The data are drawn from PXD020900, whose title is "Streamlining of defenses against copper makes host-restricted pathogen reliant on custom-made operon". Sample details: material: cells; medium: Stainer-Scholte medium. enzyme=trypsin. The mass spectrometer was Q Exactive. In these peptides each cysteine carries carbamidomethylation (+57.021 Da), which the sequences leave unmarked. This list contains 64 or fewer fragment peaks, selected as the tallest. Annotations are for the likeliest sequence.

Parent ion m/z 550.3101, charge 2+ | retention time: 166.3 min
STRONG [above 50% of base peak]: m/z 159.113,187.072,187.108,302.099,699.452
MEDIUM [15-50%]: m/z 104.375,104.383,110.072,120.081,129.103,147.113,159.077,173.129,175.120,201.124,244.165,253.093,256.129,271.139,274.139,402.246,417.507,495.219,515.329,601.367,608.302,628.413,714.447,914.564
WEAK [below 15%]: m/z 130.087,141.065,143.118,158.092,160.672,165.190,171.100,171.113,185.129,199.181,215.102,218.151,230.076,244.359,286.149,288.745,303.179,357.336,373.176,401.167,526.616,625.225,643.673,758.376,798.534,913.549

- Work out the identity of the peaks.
    175.120 y(1) +R
  303.179 y(3) +GA
  402.246 y(4) +V
  515.329 y(5) +L
  628.413 y(6) +L
  699.452 y(7) +A
  913.549 y(9) +DV
  187.072 b(2) +DA
  302.099 b(3) +D
  401.167 b(4) +V
  158.092 y(1)-NH3
  286.149 y(3)-NH3
  159.077 a(2)

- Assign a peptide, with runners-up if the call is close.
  {"DADVALLVGAR": 0.99}